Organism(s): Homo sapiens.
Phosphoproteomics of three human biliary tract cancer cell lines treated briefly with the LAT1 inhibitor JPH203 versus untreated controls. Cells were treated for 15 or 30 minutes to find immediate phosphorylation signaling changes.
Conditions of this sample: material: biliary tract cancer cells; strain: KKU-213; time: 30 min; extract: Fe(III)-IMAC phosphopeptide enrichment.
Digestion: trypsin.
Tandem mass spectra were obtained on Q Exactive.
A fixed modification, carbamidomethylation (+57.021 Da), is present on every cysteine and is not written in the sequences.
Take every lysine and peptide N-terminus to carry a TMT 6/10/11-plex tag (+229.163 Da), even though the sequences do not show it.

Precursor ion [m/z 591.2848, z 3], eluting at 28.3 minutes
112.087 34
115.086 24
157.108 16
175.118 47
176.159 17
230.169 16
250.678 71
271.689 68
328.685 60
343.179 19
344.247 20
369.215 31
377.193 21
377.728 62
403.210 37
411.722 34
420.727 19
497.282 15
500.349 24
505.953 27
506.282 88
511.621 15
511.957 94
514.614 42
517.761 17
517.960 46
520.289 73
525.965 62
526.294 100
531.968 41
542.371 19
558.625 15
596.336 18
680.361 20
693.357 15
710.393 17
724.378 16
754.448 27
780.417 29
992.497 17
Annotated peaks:
271.689 → b2++
377.728 → b4-H3PO4++
328.685 → y5++
175.118 → y1
403.210 → y3
112.087 → immonium R-NH3
411.722 → y7-H3PO4++
754.448 → b4-H3PO4
542.371 → b2
157.108 → y1-H2O
230.169 → whole tag
558.625 → prec-H3PO4+++
Candidates, best first:
#1 RRET[+79.9663]PS[+79.9663]PRPMR (confidence 99%)
PTMs: phosphorylation on T4 and phosphorylation on S6
Chemical formula: C64[13C]4H121N24[15N]O24P2S
Calculated mass: 1770.8317 Da
Cleavages seen: 4 of 10
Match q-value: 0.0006
Taxon: Homo sapiens
Precursor neutral mass: 1770.833 Da